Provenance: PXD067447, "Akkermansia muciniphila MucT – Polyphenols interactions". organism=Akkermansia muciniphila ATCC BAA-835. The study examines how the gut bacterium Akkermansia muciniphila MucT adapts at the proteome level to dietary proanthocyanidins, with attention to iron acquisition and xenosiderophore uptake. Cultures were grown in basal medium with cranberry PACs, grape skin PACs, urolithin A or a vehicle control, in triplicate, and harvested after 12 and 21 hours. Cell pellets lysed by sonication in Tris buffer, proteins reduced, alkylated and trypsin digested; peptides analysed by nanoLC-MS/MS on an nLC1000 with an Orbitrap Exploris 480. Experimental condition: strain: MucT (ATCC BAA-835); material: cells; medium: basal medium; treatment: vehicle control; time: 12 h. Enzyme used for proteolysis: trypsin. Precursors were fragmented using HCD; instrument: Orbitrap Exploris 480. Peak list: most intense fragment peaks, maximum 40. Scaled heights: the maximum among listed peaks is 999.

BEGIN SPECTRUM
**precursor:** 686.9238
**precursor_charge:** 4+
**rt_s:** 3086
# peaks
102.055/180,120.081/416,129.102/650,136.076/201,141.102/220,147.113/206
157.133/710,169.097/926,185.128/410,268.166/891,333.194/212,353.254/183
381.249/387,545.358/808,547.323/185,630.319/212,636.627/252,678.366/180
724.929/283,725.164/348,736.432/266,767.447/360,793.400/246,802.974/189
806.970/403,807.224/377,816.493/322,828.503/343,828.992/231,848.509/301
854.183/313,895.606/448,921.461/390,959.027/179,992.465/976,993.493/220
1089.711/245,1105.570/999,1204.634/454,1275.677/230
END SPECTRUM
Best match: ALIDYLKQIKELLNPPPSKLPIIK (0.60); anything else (0.40)
Measured neutral mass: 2743.666 Da
Marked peaks: [(545.358, "y10²⁺"), (157.133, "a2"), (129.102, "y1-H2O"), (895.606, "y8"), (185.128, "b2"), (828.503, "b14²⁺"), (816.493, "y21³⁺"), (854.183, "y22³⁺"), (1089.711, "y10"), (147.113, "y1"), (136.076, "imm(Y)"), (102.055, "imm(E)")]